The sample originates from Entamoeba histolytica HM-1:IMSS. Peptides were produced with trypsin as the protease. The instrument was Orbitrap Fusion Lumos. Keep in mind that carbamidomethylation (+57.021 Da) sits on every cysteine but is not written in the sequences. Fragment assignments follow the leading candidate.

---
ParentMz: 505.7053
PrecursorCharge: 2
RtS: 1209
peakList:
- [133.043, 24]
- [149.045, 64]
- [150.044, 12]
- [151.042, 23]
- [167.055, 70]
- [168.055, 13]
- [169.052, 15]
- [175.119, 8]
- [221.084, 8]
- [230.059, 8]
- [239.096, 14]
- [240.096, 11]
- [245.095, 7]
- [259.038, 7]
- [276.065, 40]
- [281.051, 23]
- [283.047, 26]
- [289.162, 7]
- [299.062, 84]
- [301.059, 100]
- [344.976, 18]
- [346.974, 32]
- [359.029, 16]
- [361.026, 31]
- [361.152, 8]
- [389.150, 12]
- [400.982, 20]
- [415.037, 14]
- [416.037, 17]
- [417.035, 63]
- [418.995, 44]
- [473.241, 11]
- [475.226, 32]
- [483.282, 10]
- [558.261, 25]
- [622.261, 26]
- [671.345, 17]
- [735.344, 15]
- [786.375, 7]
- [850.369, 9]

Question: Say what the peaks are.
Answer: 133.043 a1, 175.119 y1, 276.065 b2, 289.162 y2, 361.152 a3, 389.150 b3, 475.226 y4, 558.261 y5-CH4SO, 622.261 y5, 671.345 y6-CH4SO, 735.344 y6, 786.375 y7-CH4SO, 850.369 y7

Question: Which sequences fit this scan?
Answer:
1. CDIM(ox)GENR: almost certain